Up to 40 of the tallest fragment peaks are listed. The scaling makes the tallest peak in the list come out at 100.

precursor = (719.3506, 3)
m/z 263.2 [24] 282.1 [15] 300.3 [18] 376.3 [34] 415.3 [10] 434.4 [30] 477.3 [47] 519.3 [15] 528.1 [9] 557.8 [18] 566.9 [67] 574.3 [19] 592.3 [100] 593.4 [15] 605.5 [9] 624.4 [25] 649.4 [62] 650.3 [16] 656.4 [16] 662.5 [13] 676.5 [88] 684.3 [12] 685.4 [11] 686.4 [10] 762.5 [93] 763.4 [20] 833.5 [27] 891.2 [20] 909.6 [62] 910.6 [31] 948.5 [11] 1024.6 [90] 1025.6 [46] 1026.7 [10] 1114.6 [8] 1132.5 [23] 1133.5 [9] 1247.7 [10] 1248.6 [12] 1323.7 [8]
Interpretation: [iTRAQ8plex]-ESQLFDPSDLQDTSNR
Estimated probability: 99%
Modifications: an iTRAQ 8-plex tag on the N-terminus
Formula: C83[13C]7H142N25[15N]O35
Precursor error: -1.7 ppm
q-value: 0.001
Source protein: LIM and calponin homology domains 1 (Limch1, A0A8I5XVC5)
Residues the ladder does not order: S2-Q3, P7-S8, L10-Q11, S14-R16
What each peak is: 592.3 y5 | 762.5 b4 | 1024.6 b6 | 566.9 y10++ | 649.4 b3 | 909.6 b5 | 477.3 y4 | 1025.6 b6 isotope | 376.3 y3 | 910.6 b5 isotope | 434.4 b1 | 833.5 y7 | 624.4 y11++ | 1132.5 y10 | 763.4 b4 isotope | 891.2 b13++ | 574.3 y5-H2O | 557.8 y10-H2O++ | 650.3 b3 isotope | 593.4 y5 isotope | 662.5 b9++ | 948.5 y8 | 1247.7 y11 | 1133.5 y10 isotope | 1323.7 b9 | 1114.6 y10-H2O

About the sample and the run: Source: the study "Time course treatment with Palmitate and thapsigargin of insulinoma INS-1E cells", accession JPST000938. Derived from Rattus rattus. Conditions of this sample: material: INS-1E insulinoma cells; strain: INS-1E. The digestion used trypsin. The instrument was LTQ Orbitrap Velos, and the fragmentation method was CID. Fragments were measured at unit resolution, so match them within 0.5 m/z.